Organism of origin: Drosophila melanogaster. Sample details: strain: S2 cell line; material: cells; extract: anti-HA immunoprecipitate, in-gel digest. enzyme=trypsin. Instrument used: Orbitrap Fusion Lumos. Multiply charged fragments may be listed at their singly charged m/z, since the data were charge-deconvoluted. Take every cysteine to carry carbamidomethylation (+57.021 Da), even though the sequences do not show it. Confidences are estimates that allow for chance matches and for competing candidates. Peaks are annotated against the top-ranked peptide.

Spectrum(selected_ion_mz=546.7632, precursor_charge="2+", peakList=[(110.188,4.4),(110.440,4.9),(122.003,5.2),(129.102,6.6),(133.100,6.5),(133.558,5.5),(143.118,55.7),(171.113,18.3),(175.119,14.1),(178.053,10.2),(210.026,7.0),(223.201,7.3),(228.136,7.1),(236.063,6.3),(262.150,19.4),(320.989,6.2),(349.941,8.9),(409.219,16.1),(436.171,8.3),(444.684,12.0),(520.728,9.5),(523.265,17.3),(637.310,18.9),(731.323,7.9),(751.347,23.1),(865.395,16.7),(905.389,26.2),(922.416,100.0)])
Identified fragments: y1 at 175.119 | y2 at 262.150 | y3 at 409.219 | y4 at 523.265 | y5 at 637.310 | y6 at 751.347 | y7 at 865.395 | y8 at 922.416 | b2 at 171.113 | b3 at 228.136 | y8-17 at 905.389 | a2 at 143.118
Putative IDs:
  GLGNNNNFSR (prob. 0.99)
Mods: none | Molecular formula: C44H69N17O16 | Theoretical neutral mass: 1091.5108 Da | Explained intensity: 74% | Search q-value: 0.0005 | Protein's organism: Drosophila melanogaster | Measured neutral mass: 1091.512 Da | Order not fixed by the main ion series: G1-L2